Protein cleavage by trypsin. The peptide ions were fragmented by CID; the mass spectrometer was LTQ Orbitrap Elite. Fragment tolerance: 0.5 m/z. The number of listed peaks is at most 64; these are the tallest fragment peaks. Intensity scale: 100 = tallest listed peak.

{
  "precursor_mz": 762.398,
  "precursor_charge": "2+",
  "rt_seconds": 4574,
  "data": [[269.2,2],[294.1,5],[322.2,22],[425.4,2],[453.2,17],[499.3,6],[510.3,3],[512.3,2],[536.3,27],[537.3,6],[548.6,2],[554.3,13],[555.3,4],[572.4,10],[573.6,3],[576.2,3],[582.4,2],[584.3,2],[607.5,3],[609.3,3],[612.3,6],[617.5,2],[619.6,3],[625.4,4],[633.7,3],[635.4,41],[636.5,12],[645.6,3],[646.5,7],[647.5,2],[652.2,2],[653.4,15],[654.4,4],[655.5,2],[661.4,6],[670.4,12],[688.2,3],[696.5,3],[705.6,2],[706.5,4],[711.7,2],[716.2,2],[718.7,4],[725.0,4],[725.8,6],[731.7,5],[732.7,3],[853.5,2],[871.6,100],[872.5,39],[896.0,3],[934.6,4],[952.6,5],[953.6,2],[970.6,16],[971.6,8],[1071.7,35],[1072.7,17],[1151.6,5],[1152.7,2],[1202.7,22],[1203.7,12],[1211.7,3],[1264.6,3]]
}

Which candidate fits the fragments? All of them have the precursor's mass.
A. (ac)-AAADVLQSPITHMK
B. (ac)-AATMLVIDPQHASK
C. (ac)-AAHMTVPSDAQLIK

The answer is (ac)-AAHMTVPSDAQLIK, option C. Count of matched b and y ions: 3 for A, 6 for B and 17 for C.

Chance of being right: 0.99
Assigned peaks: {"871.6": "y8", "635.4": "b6-H2O", "872.5": "y8 isotope", "1071.7": "y10", "536.3": "b5-H2O", "322.2": "b3", "1202.7": "y11", "453.2": "b4", "1072.7": "y10 isotope", "970.6": "y9", "653.4": "b6", "554.3": "b5", "670.4": "y6-NH3 or y12++", "636.5": "b6-H2O isotope", "1203.7": "y11 isotope", "572.4": "y5", "971.6": "y9 isotope", "294.1": "a3", "1151.6": "b11", "654.4": "b6 isotope", "625.4": "a6", "573.6": "y5 isotope", "1264.6": "b12", "853.5": "y8-H2O", "1152.7": "b11 isotope"}